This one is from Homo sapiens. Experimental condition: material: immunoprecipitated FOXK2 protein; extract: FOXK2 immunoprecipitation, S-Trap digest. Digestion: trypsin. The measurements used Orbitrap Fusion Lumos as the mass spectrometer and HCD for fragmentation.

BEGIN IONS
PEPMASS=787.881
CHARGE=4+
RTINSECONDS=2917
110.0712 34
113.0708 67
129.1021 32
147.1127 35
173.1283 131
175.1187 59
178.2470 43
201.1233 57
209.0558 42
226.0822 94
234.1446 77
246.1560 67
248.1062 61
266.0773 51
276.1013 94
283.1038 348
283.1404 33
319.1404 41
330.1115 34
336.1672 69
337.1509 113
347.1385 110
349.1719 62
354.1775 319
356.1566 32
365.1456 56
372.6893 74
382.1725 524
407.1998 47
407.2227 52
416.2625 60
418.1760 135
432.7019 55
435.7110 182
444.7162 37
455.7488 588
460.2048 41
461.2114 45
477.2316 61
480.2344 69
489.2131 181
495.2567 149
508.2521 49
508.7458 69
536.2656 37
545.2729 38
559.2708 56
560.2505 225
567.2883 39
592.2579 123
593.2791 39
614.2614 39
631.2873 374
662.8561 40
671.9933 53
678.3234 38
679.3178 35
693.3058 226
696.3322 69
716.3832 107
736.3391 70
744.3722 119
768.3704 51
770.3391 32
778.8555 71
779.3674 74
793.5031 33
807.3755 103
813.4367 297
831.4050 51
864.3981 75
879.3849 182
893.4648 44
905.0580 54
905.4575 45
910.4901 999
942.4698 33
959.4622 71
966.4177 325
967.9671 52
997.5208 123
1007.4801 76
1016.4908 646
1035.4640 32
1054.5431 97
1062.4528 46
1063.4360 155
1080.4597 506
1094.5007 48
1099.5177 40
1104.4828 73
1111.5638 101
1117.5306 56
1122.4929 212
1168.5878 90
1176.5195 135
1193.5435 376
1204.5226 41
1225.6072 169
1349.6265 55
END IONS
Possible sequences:
#1 (cam)-M(ox)AAAAAALSGAGTPPAGGGAGGGGAGGGGSPPGGWAVAR | 70%
Fragment matches:
y9+: 910.4901
b12+: 1016.4908
y9++: 455.7488
b7+: 631.2873
b4-CH4SO+: 354.1775
y8+: 813.4367
b6+: 560.2505
b5+: 489.2131
y14+: 1225.6072
b4+: 418.1760
LS-CO internal: 173.1283
y10+: 997.5208
b8+: 744.3722
b3+: 347.1385
y7+: 716.3832
y12+: 1111.5638
y11+: 1054.5431
b2+: 276.1013
y13+: 1168.5878
y26-H2O++: 1007.4801
b11+: 959.4622
y2+: 246.1560
a2+: 248.1062
y4+: 416.2625
y1+: 175.1187
LS internal: 201.1233
b13+: 1117.5306
y8++: 407.2227
y25++: 967.9671
b9+: 831.4050
y9-NH3+: 893.4648
a3+: 319.1404
b13-H2O+: 1099.5177
b7-CH4SO+: 567.2883
b3-CH4SO+: 283.1404